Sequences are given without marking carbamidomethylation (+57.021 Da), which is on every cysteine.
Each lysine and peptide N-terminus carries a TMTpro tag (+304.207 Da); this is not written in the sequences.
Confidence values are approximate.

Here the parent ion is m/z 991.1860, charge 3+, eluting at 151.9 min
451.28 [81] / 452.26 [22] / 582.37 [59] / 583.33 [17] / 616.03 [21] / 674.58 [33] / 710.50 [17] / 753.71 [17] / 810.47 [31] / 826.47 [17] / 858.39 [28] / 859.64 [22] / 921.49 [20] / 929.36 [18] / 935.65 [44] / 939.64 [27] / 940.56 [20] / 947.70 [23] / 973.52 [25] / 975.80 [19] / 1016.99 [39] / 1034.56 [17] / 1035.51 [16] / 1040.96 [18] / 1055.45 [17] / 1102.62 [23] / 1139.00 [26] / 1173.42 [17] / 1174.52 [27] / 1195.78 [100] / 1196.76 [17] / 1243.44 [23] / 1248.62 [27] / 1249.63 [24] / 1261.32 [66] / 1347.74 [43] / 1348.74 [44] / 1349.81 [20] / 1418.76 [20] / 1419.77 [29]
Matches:
1) WN(+0.98)STLQTLVASYEAYEDLMK (possible)
2) WNSTLQ(+0.98)TLVASYEAYEDLMK (unlikely)
The peaks do not settle the modification site.
Organism: Homo sapiens
Precursor neutral mass: 2970.536 Da
Fragment ions under the best match: 451.28 -> y1 | 452.26 -> y1 iso1 | 582.37 -> y2 | 583.33 -> y2 iso1 | 710.50 -> b10++ | 810.47 -> y4 | 826.47 -> b12-H2O++ | 921.49 -> y5-H2O | 935.65 -> b14++ | 939.64 -> y5 | 940.56 -> y5 iso1 | 1016.99 -> b15++ | 1102.62 -> y6 | 1139.00 -> b17++ | 1195.78 -> b18++ | 1261.32 -> b19++ | 1348.74 -> b9 | 1349.81 -> b9 iso1 | 1419.77 -> b10

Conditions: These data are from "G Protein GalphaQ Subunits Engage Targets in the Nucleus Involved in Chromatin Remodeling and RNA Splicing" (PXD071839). Species sampled: Homo sapiens. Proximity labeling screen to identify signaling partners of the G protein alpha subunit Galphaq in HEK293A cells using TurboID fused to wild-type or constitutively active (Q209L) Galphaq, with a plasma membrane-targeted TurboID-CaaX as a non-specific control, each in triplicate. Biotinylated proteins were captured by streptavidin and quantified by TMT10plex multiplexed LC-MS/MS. Experimental condition: strain: HEK293A; material: cells; extract: streptavidin pulldown of biotinylated proteins; multiplexed conditions: Galphaq(Q209L)-TurboID, Galphaq(wild type)-TurboID, TurboID-CaaX control. Enzyme used for proteolysis: trypsin. Spectra were acquired by CID fragmentation; the instrument was Orbitrap Fusion. Expect fragment mass errors of up to 0.5 m/z.